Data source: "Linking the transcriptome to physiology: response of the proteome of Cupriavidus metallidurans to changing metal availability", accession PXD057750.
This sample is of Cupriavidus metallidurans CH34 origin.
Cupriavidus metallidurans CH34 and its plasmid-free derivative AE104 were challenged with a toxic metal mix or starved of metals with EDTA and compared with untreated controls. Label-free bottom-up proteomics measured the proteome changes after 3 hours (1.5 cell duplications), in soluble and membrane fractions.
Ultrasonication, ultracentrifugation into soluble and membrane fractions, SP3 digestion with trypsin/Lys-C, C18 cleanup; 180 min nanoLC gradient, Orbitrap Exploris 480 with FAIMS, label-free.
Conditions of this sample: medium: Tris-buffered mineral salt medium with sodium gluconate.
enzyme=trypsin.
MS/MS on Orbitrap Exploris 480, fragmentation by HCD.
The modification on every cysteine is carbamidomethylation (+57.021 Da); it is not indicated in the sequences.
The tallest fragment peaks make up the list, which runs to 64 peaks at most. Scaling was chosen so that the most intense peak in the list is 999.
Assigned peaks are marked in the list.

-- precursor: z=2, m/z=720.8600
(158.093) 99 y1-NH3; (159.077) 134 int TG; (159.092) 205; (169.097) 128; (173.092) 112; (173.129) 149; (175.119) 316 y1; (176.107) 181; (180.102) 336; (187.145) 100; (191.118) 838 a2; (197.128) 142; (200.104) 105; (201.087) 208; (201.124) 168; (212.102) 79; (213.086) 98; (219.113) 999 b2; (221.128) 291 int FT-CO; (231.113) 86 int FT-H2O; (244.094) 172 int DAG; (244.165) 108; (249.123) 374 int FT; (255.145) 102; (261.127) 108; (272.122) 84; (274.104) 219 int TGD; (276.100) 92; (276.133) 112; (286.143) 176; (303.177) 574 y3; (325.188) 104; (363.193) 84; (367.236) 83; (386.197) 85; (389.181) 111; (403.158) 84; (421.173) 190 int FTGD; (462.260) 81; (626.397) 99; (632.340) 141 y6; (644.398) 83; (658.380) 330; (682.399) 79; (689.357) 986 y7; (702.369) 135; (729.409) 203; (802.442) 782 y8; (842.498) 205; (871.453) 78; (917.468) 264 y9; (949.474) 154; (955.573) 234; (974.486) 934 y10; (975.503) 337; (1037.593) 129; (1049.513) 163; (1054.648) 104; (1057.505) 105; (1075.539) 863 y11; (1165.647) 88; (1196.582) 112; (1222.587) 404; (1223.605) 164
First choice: FAFTGDIGTLDAGR
Confidence in the match: 0.99
Lower-ranked matches: n/a
Theoretical neutral mass: 1439.7045 Da | Bonds covered: 9 of 13 | Source protein: Phosphatase NudJ (nudJ, Q1LJ44) | Taxon: Cupriavidus metallidurans | Neutral mass: 1439.705 Da | Order taken from the database: F1-A2, T9-D11, A12-G13